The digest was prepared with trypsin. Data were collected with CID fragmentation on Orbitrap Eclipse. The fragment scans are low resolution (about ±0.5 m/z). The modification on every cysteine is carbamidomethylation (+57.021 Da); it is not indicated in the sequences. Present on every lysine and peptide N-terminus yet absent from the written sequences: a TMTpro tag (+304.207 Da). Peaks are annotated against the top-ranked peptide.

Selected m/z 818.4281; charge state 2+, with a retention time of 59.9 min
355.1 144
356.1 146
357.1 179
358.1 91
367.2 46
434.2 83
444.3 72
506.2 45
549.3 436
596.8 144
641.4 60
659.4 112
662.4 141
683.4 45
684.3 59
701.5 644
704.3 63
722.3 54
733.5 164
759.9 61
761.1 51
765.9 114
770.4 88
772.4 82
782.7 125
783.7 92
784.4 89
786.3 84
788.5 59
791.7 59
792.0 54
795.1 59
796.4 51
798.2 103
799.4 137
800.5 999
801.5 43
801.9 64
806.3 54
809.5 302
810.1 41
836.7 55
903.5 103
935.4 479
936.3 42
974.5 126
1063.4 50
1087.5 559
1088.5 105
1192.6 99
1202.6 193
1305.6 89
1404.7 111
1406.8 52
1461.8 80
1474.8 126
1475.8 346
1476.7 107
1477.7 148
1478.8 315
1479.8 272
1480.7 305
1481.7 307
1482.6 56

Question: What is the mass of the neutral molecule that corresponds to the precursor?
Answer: That works out to 1634.842 Da: (m/z − 1.00728) × 2.

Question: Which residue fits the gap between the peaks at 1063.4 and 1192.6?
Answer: That is a gap of 129.2, so it matches glutamate (E) (residue mass 129.0).

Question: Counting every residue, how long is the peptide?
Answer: 12 residues.

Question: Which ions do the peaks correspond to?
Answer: 444.3 (y4), 701.5 (y6), 903.5 (y8), 974.5 (y9), 1087.5 (y10), 1202.6 (y11), 434.2 (b1), 549.3 (b2), 662.4 (b3), 733.5 (b4), 935.4 (b6), 1063.4 (b7), 1192.6 (b8), 1305.6 (b9), 1404.7 (b10), 1461.8 (b11), 683.4 (y6-H2O), 684.3 (y6-NH3), 799.4 (y7-NH3), 809.5 (precursor-H2O^2+), 936.3 (b6 13C), 1088.5 (y10 13C)

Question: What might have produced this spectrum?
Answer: EDLASDQELVGR - 0.99

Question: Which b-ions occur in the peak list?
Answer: b1, b2, b3, b4, b6, b7, b8, b9, b10 and b11.

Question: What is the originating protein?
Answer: non-specific serine/threonine protein kinase (KY5_3133c, A0A291Q8W1), residues 40 to 51 (other genes whose proteins hold it: 1).